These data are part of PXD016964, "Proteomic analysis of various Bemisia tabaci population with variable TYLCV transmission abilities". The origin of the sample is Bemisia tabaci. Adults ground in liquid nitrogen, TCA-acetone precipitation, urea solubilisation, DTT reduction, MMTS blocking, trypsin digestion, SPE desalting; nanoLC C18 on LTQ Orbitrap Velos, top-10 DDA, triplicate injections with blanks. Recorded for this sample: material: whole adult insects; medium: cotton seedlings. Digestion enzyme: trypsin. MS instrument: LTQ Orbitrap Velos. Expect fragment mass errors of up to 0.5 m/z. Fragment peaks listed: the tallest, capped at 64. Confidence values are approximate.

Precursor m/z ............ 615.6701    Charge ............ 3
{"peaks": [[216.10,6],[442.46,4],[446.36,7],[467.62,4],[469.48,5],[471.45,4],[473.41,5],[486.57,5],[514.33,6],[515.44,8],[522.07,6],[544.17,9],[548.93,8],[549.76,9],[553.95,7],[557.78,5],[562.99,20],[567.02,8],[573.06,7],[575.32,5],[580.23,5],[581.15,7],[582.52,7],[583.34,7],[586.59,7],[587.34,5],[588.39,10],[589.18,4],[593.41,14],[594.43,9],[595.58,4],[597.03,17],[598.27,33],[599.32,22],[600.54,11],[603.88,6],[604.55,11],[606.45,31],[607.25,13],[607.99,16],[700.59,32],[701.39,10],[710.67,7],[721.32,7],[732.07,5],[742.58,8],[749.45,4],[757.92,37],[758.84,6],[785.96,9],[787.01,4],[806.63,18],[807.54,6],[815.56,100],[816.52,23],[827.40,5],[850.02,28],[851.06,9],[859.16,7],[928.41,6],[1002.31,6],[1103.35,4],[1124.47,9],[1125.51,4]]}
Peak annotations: 471.45 is y4+, 827.40 is y7+, 928.41 is y8+, 514.33 is y9++, 1124.47 is y10+, 562.99 is y10++, 700.59 is y12++, 757.92 is y13++, 815.56 is y14++, 544.17 is y14+++, 216.10 is b2+, 446.36 is b4+, 593.41 is b5+, 721.32 is b6+, 785.96 is b14++, 850.02 is b15++, 806.63 is y14-H2O++, 575.32 is b5-H2O+, 1125.51 is y10+ isotope
Candidate: SKDDFKPVTAERPVQK [99%]
Bond coverage: 11 of 15 | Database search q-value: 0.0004